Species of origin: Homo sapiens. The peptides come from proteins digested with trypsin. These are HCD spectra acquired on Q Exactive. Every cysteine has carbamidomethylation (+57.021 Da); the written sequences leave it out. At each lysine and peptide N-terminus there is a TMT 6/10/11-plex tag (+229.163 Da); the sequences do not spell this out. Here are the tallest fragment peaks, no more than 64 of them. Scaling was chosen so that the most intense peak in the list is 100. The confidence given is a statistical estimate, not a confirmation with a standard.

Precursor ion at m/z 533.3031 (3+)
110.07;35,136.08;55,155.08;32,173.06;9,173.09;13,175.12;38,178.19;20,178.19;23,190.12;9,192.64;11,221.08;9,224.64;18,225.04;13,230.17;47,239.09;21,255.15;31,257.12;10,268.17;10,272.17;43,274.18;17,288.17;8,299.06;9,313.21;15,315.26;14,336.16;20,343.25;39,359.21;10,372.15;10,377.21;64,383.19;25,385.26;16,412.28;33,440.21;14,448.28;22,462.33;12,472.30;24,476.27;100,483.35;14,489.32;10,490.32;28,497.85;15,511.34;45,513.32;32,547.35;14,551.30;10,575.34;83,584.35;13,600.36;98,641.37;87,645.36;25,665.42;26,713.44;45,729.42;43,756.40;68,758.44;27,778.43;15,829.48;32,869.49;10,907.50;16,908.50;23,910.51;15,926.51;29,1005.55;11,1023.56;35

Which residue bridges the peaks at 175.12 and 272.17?
Taking the difference yields 97.05, in agreement with proline (P), residue mass 97.05.

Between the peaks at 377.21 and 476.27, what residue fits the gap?
The peaks are 99.06 apart, matching valine (V) with residue mass 99.07.

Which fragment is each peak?
internal-PG: 155.08
internal-DG: 173.06
y1: 175.12
tag ion: 230.17
y2-NH3: 255.15
internal-GAQ: 257.12
internal-PGL: 268.17
y2: 272.17
internal-DGAQ: 372.15
b1: 377.21
internal-PGLD: 383.19
y3: 385.26
b2-CH4SO: 412.28
internal-PGLDG: 440.21
a2: 448.28
b2: 476.27
b3-CH4SO: 511.34
y4: 513.32
a3: 547.35
b3: 575.34
y5: 584.35
y6: 641.37
b5-CH4SO: 665.42
b5: 729.42
y7: 756.40
y8: 869.49
y9-H2O: 908.50
y9: 926.51
y10-H2O: 1005.55
y10: 1023.56

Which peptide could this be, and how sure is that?
#1 M(+15.99)VVPGLDGAQIPR: 99%

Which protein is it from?
Fatty acid synthase (FASN, P49327), residues 1159 to 1171.

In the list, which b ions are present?
b1, b2, b3 and b5.

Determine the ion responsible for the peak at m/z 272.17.
The ion observed at m/z 272.17 is y2. It represents the last 2 residues (PR), charge 1+.

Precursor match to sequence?
Theory gives m/z 533.3026; the error is then +0.9 ppm.